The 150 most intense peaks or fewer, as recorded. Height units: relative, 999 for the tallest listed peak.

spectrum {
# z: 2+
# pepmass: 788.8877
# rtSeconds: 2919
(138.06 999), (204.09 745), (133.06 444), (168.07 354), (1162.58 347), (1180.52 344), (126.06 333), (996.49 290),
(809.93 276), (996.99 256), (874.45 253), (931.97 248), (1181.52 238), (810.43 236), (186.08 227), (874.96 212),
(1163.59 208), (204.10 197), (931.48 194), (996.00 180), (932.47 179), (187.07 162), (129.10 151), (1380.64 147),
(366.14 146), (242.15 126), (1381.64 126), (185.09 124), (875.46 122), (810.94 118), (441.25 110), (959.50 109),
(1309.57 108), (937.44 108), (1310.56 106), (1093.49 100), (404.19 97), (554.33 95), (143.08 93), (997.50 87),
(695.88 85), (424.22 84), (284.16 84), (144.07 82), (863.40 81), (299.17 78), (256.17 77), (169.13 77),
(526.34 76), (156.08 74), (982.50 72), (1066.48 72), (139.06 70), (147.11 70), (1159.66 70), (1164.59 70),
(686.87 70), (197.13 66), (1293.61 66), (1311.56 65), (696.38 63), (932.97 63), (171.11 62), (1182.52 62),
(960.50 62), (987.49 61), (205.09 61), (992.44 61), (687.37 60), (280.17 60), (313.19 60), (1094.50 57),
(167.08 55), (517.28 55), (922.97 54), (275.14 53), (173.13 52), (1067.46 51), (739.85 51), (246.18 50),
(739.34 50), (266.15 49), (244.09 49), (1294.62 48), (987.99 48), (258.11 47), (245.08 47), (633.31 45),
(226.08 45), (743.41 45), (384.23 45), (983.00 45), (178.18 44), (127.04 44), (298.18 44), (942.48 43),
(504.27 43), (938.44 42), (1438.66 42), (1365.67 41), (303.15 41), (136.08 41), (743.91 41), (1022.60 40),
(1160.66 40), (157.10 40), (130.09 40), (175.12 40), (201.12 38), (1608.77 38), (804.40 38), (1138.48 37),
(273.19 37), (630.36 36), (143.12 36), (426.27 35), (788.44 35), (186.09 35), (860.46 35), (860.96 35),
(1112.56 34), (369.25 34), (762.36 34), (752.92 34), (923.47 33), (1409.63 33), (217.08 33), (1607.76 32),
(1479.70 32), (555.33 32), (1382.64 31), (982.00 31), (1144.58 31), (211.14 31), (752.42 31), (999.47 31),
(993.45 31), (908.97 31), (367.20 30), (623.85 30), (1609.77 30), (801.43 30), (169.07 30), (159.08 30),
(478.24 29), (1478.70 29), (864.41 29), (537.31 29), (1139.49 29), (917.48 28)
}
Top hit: VPSISTETEEEEVK
Reliability: 90%
Elemental formula: C66H109N15O29; Monoisotopic mass: 1575.7516 Da; Order taken from the database: none
Assignments: y(1) at 147.11; y(2) at 246.18; y(4) at 504.27; y(5) at 633.31; y(6) at 762.36; y(7) at 863.40; y(8) at 992.44; y(9) at 1093.49; y(10) at 1180.52; y(11) at 1293.61; y(12) at 1380.64; y(13) 2+ at 739.34; b(2) at 197.13; b(3) at 284.16; y(1)-H2O at 129.10; y(1)-NH3 at 130.09; b(3)-H2O at 266.15; a(2) at 169.13; a(3) at 256.17; y(13) 2+ iso1 at 739.85; y(7) iso1 at 864.41; y(8) iso1 at 993.45; y(9) iso1 at 1094.50; y(10) iso1 at 1181.52; y(10) iso2 at 1182.52; y(11) iso1 at 1294.62; y(12) iso1 at 1381.64; y(12) iso2 at 1382.64

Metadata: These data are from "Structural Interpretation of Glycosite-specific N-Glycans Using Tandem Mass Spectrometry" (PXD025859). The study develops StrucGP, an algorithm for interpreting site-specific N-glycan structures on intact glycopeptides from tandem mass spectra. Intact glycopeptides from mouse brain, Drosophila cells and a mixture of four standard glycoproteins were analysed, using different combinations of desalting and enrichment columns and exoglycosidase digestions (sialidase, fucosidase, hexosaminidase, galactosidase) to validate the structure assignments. Enzyme: trypsin. MS/MS on Orbitrap Fusion Lumos, fragmentation by HCD.